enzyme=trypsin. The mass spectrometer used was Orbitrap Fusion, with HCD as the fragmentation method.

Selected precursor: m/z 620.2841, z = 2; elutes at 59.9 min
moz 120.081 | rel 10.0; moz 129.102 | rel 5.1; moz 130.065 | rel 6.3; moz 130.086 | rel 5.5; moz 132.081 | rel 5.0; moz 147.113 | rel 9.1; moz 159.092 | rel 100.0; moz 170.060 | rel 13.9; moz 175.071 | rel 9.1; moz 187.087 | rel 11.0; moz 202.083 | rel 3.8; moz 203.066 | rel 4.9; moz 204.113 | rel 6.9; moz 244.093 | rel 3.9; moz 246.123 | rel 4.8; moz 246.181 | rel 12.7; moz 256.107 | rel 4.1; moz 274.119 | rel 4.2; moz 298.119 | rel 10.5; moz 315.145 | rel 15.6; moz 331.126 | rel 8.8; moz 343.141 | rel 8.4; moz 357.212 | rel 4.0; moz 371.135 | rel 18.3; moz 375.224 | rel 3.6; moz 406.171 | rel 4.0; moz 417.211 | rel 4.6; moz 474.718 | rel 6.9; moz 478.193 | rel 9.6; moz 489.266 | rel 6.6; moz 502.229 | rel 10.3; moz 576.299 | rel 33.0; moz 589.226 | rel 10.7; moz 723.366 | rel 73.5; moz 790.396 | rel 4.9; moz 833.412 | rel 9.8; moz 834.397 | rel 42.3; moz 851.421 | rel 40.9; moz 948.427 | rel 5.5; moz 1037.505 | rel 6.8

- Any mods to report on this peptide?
  None.

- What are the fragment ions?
  147.113 -> y1 +K | 246.181 -> y2 +V | 375.224 -> y3 +E | 489.266 -> y4 +N | 576.299 -> y5 +S | 723.366 -> y6 +F | 851.421 -> y7 +Q | 1037.505 -> y8 +W | 203.066 -> b2 +DS | 129.102 -> y1-H2O | 130.086 -> y1-NH3 | 357.212 -> y3-H2O | 833.412 -> y7-H2O | 834.397 -> y7-NH3 | 417.211 -> y7-H2O²⁺ | 371.135 -> b3-H2O | 175.071 -> a2 | 202.083 -> int(SN) | 244.093 -> int(NE) | 246.123 -> int(SW-CO) | 256.107 -> int(SW-H2O) | 274.119 -> int(SW) | 315.145 -> int(WQ) | 331.126 -> int(SNE) | 478.193 -> int(FSNE) | 120.081 -> Imm-F | 159.092 -> Imm-W

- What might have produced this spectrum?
  DSWQFSNEVK
Assignment confidence: secure
Could also be: none found

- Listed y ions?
  y1, y2, y3, y4, y5, y6, y7 and y8.

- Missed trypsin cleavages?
  Count: 0.

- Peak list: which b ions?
  b2.

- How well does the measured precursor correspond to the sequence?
  m/z (calc) = 620.2857; error = -2.5 ppm.